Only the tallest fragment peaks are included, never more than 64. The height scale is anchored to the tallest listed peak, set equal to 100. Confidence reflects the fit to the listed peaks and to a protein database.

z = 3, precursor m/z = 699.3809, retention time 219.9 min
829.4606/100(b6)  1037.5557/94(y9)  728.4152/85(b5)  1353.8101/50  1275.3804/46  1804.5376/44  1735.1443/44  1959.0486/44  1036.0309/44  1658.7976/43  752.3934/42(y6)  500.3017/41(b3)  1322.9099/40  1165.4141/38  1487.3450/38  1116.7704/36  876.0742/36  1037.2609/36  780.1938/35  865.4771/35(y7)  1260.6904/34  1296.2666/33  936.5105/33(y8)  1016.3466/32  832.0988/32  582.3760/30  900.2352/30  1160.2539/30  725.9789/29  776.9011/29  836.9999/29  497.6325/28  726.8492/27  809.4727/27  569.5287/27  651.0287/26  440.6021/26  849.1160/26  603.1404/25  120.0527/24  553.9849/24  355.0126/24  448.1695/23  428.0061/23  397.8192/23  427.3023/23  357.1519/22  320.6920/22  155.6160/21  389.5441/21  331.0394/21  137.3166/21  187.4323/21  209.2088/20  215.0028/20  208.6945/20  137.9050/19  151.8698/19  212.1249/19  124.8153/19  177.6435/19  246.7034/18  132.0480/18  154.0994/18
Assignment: (+229.16)-QAALDTMVTALDSYVIR
ID confidence: very likely, 90%
Mods: a TMT 6/10/11-plex tag on the N-terminus; Formula: C89[13C]4H155N22[15N]O29S; Monoisotopic mass: 2095.1186 Da; Precursor mass error: +1.1 ppm; Intensity explained: 21%; Residues whose order the peaks leave open: Q1-A3, L4-D5, M7-V8, D12-R17

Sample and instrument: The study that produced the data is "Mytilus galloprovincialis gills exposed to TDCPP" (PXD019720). The sample derives from Mytilus galloprovincialis. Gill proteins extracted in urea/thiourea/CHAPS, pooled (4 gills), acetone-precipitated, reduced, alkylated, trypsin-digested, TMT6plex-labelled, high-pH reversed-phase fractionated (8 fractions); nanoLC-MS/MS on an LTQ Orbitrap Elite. Experimental condition: run type: fraction series; material: gills; mixed conditions: control, solvent control (acetone) and TDCPP 10 µg/L at 7 and 28 days; extract: high pH reversed-phase peptide fraction; fraction: fraction 6. For digestion, trypsin was used. Spectrometer: LTQ Orbitrap Elite.